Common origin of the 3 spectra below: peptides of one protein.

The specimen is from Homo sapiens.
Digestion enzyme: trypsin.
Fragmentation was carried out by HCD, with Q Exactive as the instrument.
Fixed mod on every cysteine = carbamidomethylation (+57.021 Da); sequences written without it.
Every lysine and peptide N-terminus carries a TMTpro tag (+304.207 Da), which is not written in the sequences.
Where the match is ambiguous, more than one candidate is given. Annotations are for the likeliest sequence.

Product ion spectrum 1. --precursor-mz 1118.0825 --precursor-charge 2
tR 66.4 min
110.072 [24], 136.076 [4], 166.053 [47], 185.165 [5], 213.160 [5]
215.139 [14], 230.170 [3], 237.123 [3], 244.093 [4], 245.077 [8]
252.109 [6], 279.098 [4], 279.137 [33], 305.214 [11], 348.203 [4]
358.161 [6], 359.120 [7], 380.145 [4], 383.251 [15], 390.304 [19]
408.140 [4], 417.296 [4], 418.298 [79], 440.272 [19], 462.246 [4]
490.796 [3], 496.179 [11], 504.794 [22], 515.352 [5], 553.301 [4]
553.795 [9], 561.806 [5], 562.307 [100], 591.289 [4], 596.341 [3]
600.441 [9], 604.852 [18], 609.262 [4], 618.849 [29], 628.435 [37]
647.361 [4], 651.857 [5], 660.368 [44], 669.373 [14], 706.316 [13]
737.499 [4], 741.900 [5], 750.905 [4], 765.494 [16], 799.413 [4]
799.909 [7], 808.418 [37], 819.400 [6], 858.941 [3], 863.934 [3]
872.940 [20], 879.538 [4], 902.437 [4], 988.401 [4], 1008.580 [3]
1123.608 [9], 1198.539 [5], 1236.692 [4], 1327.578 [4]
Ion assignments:
110.072 imm(H)
136.076 imm(Y)
166.053 y1
185.165 internal LV-CO
213.160 internal LV
215.139 y2-CH4SO
244.093 internal NE
245.077 internal ED
252.109 internal HN
279.098 internal YD
279.137 y2
305.214 tag ion
348.203 internal PIH
358.161 internal EDI
359.120 internal NED
380.145 internal TYD
390.304 a1
408.140 internal YDE
418.298 b1
462.246 internal PIHN
496.179 internal HNED
515.352 b2
591.289 internal PIHNE
600.441 a3
618.849 b8++
628.435 b3
660.368 b9-H2O++
669.373 b9++
706.316 internal PIHNED
737.499 a4
741.900 b10-H2O++
750.905 b10++
765.494 b4
799.413 b11-H2O++
799.909 b11-NH3++
808.418 b11++
863.934 b12-H2O++
872.940 b12++
879.538 b5
1008.580 b6
1123.608 b7
1236.692 b8
ID: IPIHNEDITYDELVLM(ox) (high)

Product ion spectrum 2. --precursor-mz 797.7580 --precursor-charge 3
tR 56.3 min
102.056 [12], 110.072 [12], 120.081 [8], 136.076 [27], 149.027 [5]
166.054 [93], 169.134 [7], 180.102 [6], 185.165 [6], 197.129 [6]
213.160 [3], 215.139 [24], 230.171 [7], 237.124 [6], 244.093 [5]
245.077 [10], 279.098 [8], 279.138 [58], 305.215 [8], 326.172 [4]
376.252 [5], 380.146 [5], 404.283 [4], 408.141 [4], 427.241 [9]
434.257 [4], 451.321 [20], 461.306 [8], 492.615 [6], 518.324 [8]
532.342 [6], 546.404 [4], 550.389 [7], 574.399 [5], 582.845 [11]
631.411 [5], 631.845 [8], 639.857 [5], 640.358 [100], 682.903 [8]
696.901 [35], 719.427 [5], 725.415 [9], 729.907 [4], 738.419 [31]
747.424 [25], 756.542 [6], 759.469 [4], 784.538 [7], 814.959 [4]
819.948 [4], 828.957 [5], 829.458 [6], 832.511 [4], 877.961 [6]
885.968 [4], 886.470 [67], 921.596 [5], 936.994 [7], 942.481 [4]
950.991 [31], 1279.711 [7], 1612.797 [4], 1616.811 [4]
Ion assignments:
102.056 imm(E)
110.072 imm(H)
136.076 imm(Y)
166.054 y1
185.165 internal LV-CO
213.160 internal LV
215.139 y2-CH4SO
244.093 internal NE
245.077 internal ED
279.098 internal YD
279.138 y2
305.215 tag ion
380.146 internal TYD
408.141 internal YDE
461.306 b5++
518.324 b6++
546.404 a2
574.399 b2
582.845 b7++
631.845 b8-NH3++
640.358 b8++
696.901 b9++
738.419 b10-H2O++
747.424 b10++
756.542 a4
784.538 b4
819.948 b11-H2O++
828.957 b11++
829.458 b11++ isotope
877.961 b12-NH3++
886.470 b12++
921.596 b5
942.481 b13-NH3++
950.991 b13++
1279.711 b8
ID: RIPIHNEDITYDELVLM(ox) (high)

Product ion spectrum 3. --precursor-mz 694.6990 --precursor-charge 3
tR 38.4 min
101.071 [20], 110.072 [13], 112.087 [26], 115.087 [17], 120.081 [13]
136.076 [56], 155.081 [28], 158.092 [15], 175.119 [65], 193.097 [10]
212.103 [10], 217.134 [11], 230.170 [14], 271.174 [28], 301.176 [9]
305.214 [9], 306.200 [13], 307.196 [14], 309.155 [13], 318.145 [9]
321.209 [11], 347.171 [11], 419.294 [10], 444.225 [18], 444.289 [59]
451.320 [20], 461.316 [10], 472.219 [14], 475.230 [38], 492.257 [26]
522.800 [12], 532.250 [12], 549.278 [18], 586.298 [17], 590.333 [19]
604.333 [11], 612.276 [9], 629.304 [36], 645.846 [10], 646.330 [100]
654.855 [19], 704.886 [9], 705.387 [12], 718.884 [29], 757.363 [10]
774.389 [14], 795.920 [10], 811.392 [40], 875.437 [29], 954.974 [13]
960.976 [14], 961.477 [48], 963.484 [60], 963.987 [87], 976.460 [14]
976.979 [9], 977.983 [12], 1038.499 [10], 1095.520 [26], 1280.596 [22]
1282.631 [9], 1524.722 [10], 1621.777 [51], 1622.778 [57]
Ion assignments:
101.071 imm(Q)
112.087 imm(R-NH3)
120.081 imm(F)
136.076 imm(Y)
155.081 internal PG
158.092 y1-NH3
175.119 y1
212.103 internal GPG
271.174 b2-NH3++
305.214 tag ion
309.155 internal PGPG
318.145 internal PGY
461.316 b1
472.219 internal PGPGY
475.230 y4-NH3
492.257 y4
522.800 b7++
532.250 y5-NH3
549.278 y5
604.333 b8++
629.304 y6-NH3
645.846 b9-H2O++
646.330 y6
654.855 b9++
718.884 b10++
757.363 y7-NH3
774.389 y7
795.920 b12++
811.392 y15++
875.437 y8
1038.499 y9
1095.520 y10
1280.596 y12
1524.722 y14
1621.777 y15
1622.778 y15 isotope
ID: RPPFGQGYTQPGPGYR (high)

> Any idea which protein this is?
Protein TFG (TFG, Q92734).

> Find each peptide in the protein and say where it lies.
RIPIHNEDITYDELVLM (23-39), IPIHNEDITYDELVLM (24-39), RPPFGQGYTQPGPGYR (385-400).

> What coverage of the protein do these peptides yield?
33 out of 400 residues (8%).